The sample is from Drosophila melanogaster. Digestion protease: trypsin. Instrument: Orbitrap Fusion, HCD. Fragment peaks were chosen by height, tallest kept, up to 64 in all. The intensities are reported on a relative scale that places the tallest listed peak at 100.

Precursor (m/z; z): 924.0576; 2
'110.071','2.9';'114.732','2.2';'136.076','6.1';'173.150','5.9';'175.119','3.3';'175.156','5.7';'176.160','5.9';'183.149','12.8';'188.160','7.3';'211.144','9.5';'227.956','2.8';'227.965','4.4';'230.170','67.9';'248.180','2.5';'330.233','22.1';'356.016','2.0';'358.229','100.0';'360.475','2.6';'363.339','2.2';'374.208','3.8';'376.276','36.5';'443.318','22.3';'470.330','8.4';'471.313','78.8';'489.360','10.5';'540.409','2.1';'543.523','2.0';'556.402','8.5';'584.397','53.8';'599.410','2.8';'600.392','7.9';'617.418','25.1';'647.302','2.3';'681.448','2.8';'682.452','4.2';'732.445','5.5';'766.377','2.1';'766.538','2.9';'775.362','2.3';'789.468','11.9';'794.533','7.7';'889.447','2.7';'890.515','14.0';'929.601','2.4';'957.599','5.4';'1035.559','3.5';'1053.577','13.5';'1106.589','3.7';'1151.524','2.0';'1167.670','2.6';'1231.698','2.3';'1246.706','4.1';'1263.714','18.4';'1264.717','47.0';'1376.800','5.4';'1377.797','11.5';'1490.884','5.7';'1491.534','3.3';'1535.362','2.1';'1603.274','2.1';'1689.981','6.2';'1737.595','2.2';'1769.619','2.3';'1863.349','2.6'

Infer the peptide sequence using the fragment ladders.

Neutral precursor mass: 1846.101 Da, from m/z 924.0576 at charge 2+.

y-ion ladder, read starting at the C-terminus, from H2O plus a proton (19.018):
y1 376.276: +357.258 = K(+229.16)
y2 489.360: +113.084 = L/I
y3 617.418: +128.058 = Q
y4 732.445: +115.027 = D
y5 789.468: +57.023 = G
y6 890.515: +101.047 = T
y7 1053.577: +163.062 = Y
y9 1263.714: +210.137 = possibly L/I + P
y10 1376.800: +113.086 = L/I
Gap between the last y ion and the whole peptide (MH+): 470.31 = possibly L/I + Q, after taking off the terminal +229.16

b series, N-terminal end first, starting from the mass of a proton (1.007):
b1 358.229: +357.222 = Q with the terminal +229.16
b2 471.313: +113.084 = L/I
b3 584.397: +113.084 = L/I
b4 681.448: +97.051 = P
b5 794.533: +113.085 = L/I
b6 957.599: +163.066 = Y

The peptide in the match is [TMT6plex]-QILPIYTGDQIK[TMT6plex], at 1846.097 Da by calculation. Telling L from I takes more than these masses.

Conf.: 0.99
Assigned peaks: 136.08 imm. Y; 183.15 LP-CO internal; 211.14 LP internal; 230.17 intact tag; 330.23 a1; 358.23 b1; 374.21 PIY internal; 376.28 y1; 443.32 a2; 471.31 b2; 489.36 y2; 556.40 a3; 584.40 b3; 599.41 y3-H2O; 600.39 y3-NH3; 617.42 y3; 647.30 PIYTGD internal; 681.45 b4; 732.45 y4; 766.54 a5; 789.47 y5; 794.53 b5; 890.52 y6; 929.60 a6; 957.60 b6; 1035.56 y7-H2O; 1053.58 y7; 1263.71 y9; 1376.80 y10